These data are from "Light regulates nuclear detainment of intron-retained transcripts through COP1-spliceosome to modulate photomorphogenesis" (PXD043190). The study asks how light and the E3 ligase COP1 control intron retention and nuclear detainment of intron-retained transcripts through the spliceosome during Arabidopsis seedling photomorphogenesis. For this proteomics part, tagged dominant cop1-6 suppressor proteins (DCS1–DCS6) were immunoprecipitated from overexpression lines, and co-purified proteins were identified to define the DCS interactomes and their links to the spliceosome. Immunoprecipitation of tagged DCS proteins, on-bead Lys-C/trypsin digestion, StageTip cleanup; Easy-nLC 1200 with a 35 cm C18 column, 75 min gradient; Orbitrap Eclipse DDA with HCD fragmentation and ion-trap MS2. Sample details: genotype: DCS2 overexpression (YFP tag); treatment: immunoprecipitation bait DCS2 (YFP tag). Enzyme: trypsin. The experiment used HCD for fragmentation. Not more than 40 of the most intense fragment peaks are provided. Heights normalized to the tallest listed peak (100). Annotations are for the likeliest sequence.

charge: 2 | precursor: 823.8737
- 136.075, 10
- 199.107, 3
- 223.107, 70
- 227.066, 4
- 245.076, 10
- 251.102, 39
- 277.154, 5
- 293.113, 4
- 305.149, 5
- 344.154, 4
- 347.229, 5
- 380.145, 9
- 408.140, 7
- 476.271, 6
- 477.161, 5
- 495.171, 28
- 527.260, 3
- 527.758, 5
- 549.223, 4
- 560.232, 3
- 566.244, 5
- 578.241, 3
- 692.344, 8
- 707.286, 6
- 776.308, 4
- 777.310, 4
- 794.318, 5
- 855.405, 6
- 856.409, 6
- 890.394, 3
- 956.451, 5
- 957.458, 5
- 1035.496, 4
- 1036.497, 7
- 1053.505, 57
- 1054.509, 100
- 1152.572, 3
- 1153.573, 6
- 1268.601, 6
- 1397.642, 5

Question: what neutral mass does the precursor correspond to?
Using (m/z − 1.00728) × 2, the mass is 1645.733 Da.

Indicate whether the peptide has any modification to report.
The answer is no.

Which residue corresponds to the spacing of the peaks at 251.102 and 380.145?
Delta = 129.043; match: glutamate (E) (residue mass 129.043).

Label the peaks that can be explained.
immonium Y 136.075 | int(PT) 199.107 | a(2) 223.107 | int(ED-H2O) 227.066 | int(ED) 245.076 | b(2) 251.102 | int(YE) 293.113 | y(3) 347.229 | b(3) 380.145 | int(YED) 408.140 | y(4) 476.271 | b(4)-H2O 477.161 | b(4) 495.171 | y(9)++ 527.260 | int(PTYSE) 578.241 | y(6) 692.344 | int(PTYSEE) 707.286 | y(7) 855.405 | y(8) 956.451 | y(8) 13C 957.458 | y(9)-H2O 1035.496 | y(9) 1053.505 | y(10) 1152.572

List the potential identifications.
SYEDVPTYSEESLK, probability 0.99